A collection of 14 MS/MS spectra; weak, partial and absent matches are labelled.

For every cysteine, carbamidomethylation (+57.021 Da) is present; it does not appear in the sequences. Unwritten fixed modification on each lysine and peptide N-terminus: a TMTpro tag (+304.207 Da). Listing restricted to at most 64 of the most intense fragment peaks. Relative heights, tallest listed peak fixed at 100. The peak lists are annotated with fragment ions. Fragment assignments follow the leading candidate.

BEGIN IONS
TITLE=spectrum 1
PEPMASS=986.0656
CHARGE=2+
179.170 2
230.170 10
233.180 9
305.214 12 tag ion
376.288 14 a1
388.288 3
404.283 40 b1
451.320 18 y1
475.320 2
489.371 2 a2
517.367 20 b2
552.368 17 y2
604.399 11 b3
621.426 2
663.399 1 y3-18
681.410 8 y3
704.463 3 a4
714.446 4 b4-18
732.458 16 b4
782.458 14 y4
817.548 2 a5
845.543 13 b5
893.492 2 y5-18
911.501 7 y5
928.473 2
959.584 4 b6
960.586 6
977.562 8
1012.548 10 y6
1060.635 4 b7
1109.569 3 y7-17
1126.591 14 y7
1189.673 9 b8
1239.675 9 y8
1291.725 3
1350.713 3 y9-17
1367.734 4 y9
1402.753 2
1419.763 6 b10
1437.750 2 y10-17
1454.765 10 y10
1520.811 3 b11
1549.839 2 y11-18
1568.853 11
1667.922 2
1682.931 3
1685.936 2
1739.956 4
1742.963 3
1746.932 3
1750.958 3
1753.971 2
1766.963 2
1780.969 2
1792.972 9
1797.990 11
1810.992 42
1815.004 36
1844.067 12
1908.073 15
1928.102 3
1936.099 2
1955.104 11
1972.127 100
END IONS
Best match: VLSQLNTETETK (99%)
Calculated mass: 1970.1181 Da | Share of listed intensity explained: 47% | Order not shown by the fragments: none

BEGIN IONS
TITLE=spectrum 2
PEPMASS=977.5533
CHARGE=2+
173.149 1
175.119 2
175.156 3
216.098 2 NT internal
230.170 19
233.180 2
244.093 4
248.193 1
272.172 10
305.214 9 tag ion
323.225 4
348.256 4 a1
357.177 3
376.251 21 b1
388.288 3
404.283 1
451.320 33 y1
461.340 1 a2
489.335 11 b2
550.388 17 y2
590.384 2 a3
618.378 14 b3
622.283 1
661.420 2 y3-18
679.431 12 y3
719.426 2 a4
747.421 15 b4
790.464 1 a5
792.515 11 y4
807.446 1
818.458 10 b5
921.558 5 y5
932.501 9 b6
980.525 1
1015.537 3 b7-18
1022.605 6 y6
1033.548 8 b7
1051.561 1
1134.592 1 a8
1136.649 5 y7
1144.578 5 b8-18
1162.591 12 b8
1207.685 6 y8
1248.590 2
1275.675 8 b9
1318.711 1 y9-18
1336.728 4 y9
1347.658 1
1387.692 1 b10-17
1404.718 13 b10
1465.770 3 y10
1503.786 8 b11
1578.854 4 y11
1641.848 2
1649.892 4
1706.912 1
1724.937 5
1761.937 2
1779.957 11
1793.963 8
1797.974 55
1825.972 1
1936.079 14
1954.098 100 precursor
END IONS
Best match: ALEEANTELEVK (99%)
Calculated mass: 1953.0916 Da | Share of listed intensity explained: 70% | Order not shown by the fragments: none

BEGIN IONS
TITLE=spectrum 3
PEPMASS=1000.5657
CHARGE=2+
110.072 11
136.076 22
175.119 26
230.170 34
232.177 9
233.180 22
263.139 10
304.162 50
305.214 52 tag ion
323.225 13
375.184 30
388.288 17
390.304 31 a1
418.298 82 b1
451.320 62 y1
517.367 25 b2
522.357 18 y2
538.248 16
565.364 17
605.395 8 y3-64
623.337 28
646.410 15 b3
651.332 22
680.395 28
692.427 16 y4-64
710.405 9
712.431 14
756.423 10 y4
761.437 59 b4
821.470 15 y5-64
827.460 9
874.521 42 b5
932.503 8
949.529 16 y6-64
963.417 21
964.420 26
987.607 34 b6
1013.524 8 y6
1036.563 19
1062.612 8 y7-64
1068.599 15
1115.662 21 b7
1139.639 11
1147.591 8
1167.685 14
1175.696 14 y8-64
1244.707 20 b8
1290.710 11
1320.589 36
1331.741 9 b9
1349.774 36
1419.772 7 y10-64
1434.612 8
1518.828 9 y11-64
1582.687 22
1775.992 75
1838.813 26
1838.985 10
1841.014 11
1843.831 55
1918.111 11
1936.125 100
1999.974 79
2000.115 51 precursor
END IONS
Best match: LVEDLIQESM(ox)AK (99%)
Calculated mass: 1999.1157 Da | Share of listed intensity explained: 39% | Order not shown by the fragments: none

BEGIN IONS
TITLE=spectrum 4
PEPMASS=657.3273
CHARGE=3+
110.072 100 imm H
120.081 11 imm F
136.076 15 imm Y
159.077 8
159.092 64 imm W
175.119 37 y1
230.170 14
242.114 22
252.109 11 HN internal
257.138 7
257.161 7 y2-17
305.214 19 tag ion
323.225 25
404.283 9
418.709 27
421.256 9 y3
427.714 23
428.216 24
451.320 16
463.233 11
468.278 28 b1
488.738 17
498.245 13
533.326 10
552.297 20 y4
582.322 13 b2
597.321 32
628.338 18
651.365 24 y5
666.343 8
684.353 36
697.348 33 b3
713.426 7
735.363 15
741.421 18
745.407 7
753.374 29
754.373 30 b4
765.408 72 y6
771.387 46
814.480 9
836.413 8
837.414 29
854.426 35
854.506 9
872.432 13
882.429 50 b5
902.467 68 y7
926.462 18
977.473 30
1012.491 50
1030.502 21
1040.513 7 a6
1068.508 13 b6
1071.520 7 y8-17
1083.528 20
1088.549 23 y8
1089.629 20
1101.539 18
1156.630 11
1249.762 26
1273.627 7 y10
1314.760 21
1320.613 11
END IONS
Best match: YNDGQWHNVMFVR (99%)
Calculated mass: 1968.9589 Da | Share of listed intensity explained: 46% | Order not shown by the fragments: F11-V12

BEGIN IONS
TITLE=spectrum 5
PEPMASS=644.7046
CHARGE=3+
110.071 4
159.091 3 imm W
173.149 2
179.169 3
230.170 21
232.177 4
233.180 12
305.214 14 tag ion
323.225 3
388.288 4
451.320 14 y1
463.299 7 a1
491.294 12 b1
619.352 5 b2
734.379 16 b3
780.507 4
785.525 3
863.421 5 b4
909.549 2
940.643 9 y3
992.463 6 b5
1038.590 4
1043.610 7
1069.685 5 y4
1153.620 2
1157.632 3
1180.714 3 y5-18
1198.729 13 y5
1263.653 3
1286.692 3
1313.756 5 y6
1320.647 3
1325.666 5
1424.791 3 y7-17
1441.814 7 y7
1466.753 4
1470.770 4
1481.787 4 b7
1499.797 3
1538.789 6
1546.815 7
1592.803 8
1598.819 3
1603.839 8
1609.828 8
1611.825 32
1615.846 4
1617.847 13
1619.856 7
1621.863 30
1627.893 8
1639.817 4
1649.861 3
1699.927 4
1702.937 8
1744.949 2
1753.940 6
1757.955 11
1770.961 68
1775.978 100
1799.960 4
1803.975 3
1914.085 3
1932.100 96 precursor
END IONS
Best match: WQDEEGKK (99%)
Calculated mass: 1931.0934 Da | Share of listed intensity explained: 33% | Order not shown by the fragments: G6-K7

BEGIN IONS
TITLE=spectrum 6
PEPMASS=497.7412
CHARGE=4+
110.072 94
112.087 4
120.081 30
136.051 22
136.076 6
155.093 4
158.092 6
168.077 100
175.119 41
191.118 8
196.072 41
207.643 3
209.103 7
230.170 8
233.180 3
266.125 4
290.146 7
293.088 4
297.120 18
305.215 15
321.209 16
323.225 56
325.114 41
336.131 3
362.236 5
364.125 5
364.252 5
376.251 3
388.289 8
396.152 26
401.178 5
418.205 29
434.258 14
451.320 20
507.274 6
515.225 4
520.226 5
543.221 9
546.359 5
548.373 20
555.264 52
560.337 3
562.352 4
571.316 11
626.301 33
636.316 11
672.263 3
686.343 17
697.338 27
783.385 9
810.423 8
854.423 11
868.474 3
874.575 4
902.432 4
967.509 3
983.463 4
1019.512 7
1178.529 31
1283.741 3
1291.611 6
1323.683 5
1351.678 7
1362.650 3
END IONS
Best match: unidentified

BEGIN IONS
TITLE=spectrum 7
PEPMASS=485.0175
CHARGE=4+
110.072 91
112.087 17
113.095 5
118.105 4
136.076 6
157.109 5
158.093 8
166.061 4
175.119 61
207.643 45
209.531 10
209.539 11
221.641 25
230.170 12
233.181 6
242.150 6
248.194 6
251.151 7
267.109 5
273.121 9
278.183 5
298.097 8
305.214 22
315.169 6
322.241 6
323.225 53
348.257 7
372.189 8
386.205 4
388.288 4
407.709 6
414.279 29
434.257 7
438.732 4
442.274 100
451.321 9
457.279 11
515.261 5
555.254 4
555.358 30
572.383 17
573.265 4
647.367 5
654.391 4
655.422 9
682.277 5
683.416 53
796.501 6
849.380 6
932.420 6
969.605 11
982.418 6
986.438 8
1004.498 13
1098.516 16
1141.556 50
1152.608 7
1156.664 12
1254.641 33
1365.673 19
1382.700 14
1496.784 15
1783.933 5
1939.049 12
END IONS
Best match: unassigned

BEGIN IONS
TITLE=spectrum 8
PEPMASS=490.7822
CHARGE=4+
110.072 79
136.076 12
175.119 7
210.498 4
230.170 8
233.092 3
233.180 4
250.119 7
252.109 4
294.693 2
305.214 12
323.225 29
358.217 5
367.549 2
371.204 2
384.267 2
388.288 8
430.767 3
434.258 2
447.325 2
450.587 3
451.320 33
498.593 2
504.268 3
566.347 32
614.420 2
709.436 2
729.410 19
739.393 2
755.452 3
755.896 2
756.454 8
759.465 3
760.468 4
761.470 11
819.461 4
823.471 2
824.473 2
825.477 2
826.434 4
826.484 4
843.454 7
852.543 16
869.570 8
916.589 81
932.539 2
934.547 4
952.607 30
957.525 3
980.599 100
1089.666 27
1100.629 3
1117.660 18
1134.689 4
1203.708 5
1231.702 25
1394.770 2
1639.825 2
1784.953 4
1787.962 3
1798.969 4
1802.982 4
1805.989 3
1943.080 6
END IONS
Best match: unassigned

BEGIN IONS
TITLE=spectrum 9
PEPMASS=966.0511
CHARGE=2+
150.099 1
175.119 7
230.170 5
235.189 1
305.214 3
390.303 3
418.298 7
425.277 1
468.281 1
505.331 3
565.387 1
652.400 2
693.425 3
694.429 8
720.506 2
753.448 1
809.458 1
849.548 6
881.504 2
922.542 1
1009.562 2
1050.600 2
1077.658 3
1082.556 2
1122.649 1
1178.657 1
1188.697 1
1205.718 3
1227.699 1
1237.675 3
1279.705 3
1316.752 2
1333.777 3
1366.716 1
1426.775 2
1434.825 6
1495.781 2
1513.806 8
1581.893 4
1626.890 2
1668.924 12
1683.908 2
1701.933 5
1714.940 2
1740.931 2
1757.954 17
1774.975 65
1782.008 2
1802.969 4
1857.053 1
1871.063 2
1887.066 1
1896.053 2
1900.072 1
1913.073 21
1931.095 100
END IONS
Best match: unassigned

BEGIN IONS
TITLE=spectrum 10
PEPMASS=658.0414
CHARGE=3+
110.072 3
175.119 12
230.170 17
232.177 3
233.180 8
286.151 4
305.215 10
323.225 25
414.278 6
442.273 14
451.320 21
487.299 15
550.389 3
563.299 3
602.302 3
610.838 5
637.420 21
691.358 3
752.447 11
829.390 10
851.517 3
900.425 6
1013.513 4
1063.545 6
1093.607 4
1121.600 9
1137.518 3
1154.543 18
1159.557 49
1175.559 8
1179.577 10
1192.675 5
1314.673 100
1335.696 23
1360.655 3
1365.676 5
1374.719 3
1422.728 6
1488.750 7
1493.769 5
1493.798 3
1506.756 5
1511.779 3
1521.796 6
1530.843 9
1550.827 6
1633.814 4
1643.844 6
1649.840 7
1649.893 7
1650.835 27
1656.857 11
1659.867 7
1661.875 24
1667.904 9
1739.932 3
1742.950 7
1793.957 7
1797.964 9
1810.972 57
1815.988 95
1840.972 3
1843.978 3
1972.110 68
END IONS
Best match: no confident match

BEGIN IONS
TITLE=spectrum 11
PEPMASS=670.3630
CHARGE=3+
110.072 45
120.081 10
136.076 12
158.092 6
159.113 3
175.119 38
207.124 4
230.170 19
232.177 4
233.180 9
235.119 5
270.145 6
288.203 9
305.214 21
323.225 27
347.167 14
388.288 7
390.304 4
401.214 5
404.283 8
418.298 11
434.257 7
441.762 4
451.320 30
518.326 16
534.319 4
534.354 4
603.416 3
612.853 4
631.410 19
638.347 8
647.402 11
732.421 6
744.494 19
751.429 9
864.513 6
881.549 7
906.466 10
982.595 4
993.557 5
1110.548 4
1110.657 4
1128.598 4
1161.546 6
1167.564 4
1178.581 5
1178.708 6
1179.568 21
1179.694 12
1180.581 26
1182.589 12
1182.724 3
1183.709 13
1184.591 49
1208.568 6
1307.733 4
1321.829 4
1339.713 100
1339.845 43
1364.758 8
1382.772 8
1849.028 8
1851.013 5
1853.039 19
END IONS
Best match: no confident match

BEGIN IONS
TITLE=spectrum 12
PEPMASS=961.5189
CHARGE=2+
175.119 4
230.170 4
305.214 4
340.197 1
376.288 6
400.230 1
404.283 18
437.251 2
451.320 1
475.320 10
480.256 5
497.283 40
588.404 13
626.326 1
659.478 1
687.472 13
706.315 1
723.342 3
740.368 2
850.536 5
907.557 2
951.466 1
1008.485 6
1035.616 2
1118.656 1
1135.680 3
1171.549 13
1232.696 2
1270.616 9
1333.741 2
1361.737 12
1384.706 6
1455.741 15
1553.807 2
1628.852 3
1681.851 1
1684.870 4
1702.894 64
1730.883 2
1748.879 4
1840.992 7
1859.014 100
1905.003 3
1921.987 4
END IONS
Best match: unknown

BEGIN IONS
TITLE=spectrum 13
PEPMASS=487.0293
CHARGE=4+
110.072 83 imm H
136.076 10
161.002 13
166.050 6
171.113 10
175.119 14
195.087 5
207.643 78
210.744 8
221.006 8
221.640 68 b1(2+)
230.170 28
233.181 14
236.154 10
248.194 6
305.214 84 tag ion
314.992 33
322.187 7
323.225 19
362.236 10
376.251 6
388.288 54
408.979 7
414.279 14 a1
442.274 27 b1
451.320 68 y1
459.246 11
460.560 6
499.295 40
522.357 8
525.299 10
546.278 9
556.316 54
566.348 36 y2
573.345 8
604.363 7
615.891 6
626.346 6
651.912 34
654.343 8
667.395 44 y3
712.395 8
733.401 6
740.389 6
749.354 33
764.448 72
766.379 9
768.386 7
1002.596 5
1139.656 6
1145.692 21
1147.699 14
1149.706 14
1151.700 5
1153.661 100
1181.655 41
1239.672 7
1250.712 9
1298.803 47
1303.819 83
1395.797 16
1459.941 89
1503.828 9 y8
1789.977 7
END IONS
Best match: HKADAM(ox)TDK (30%)

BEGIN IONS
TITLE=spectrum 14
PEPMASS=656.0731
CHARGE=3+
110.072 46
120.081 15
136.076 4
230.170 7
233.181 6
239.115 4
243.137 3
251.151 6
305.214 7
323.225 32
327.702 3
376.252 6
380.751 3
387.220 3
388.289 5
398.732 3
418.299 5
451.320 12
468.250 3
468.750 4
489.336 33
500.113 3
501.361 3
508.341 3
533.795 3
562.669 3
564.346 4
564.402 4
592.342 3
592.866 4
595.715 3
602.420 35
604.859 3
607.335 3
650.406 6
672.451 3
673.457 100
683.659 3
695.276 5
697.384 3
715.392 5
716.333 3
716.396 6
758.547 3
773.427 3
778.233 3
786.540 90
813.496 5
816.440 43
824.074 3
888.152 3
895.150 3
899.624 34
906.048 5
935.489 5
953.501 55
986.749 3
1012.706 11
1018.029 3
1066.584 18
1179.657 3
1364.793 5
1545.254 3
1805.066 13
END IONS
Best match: no confident match

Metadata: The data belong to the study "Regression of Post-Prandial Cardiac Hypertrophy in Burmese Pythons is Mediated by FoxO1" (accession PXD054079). In terms of species, the sample is from Python bivittatus. Digestion: trypsin. Acquisition was done on Q Exactive HF-X. The peak lists were processed by MaxQuant, which moves fragments of known charge to their 1+ m/z.